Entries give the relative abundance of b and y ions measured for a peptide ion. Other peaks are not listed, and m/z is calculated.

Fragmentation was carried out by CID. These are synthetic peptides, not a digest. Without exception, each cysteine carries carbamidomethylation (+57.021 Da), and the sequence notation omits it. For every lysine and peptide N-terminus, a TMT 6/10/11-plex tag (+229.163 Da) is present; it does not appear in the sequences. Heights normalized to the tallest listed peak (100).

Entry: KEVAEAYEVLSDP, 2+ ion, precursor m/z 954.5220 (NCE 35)
-----
543.8316 = 2 = b6 2+,
625.3633 = 3 = b7 2+,
689.8846 = 14 = b8 2+,
716.4707 = 2 = b2,
739.4188 = 23 = b9 2+,
795.9608 = 21 = b10 2+,
815.5391 = 2 = b3,
822.3880 = 1 = y7,
839.4768 = 11 = b11 2+,
896.9903 = 100 = b12 2+,
1015.6188 = 2 = b5,
1086.6559 = 2 = b6,
1249.7192 = 2 = b7,
1378.7618 = 2 = b8,
1477.8303 = 1 = b9
-----

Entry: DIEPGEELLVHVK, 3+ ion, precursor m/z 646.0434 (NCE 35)
-----
306.7052 = 28 = y3 2+,
345.1971 = 3 = b1,
356.2394 = 13 = y4 2+,
376.2757 = 61 = y1,
412.7814 = 25 = y5 2+,
458.2812 = 4 = b2,
469.3234 = 8 = y6 2+,
475.3441 = 72 = y2,
533.8447 = 6 = y7 2+,
587.3238 = 52 = b3,
612.4031 = 100 = y3,
675.4031 = 11 = y10 2+,
711.4715 = 38 = y4,
731.3930 = 58 = b11 2+,
739.9244 = 1 = y11 2+,
741.3980 = 4 = b5,
780.9272 = 39 = b12 2+,
796.4665 = 3 = y12 2+,
824.5555 = 10 = y5,
870.4406 = 13 = b6,
937.6396 = 1 = y6,
999.4832 = 46 = b7,
1112.5673 = 22 = b8,
1225.6514 = 14 = b9,
1324.7197 = 22 = b10
-----

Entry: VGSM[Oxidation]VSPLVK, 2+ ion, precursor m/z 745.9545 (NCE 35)
-----
376.2757 = 100 = y1,
685.4810 = 67 = y4,
719.3959 = 33 = b5,
772.5130 = 67 = y5,
806.4280 = 33 = b6,
1115.6332 = 100 = b9
-----

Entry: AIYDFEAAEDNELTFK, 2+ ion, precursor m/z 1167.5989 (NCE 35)
-----
376.2757 = 13 = y1,
414.2914 = 15 = b2,
523.3442 = 18 = y2,
577.3547 = 11 = b3,
624.3918 = 21 = y3,
692.3817 = 100 = b4,
737.4759 = 21 = y4,
839.4501 = 17 = b5,
866.5185 = 7 = y5,
968.4927 = 50 = b6,
980.5614 = 65 = y6,
1039.5298 = 48 = b7,
1095.5884 = 27 = y7,
1110.5669 = 30 = b8,
1224.6310 = 25 = y8,
1239.6095 = 25 = b9,
1295.6681 = 34 = y9,
1354.6365 = 51 = b10,
1366.7052 = 37 = y10,
1468.6793 = 6 = b11,
1495.7478 = 15 = y11,
1597.7219 = 13 = b12,
1642.8162 = 63 = y12,
1710.8060 = 11 = b13,
1757.8431 = 14 = y13,
1811.8536 = 4 = b14,
1920.9065 = 14 = y14,
1958.9221 = 4 = b15
-----

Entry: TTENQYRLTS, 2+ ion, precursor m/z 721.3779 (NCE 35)
-----
331.2179 = 11 = b1,
432.2656 = 9 = b2,
476.2827 = 6 = y4,
561.3082 = 28 = b3,
561.7907 = 100 = b7 2+,
618.3327 = 14 = b8 2+,
639.3461 = 12 = y5,
668.8566 = 52 = b9 2+,
675.3511 = 18 = b4,
767.4046 = 24 = y6,
803.4097 = 47 = b5,
881.4476 = 42 = y7,
966.4730 = 17 = b6,
1010.4902 = 10 = y8,
1111.5378 = 26 = y9
-----

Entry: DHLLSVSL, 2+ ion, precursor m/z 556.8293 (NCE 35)
-----
219.1339 = 15 = y2,
318.2024 = 2 = y3,
345.1971 = 2 = b1,
354.7157 = 52 = b4 2+,
384.7343 = 1 = y7 2+,
398.2318 = 38 = b5 2+,
405.2344 = 5 = y4,
447.7660 = 19 = b6 2+,
482.2561 = 84 = b2,
491.2820 = 100 = b7 2+,
518.3184 = 4 = y5,
595.3401 = 17 = b3,
631.4025 = 1 = y6,
708.4242 = 36 = b4,
795.4562 = 14 = b5,
894.5247 = 15 = b6
-----

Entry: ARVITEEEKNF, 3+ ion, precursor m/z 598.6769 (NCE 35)
-----
229.1579 = 15 = b2 2+,
278.6920 = 10 = b3 2+,
280.1292 = 5 = y2,
301.2073 = 5 = b1,
335.2341 = 10 = b4 2+,
385.7579 = 15 = b5 2+,
450.2792 = 80 = b6 2+,
512.7610 = 10 = y6 2+,
514.8005 = 100 = b7 2+,
556.3768 = 10 = b3,
563.2849 = 10 = y7 2+,
579.3218 = 85 = b8 2+,
619.8270 = 5 = y8 2+,
637.3871 = 65 = y3,
669.4609 = 10 = b4,
747.4117 = 10 = y10 2+,
757.9507 = 50 = b9 2+,
766.4297 = 55 = y4,
814.9722 = 25 = b10 2+,
895.4723 = 55 = y5,
899.5512 = 10 = b6,
1024.5149 = 10 = y6,
1028.5938 = 10 = b7,
1125.5625 = 10 = y7,
1157.6364 = 10 = b8
-----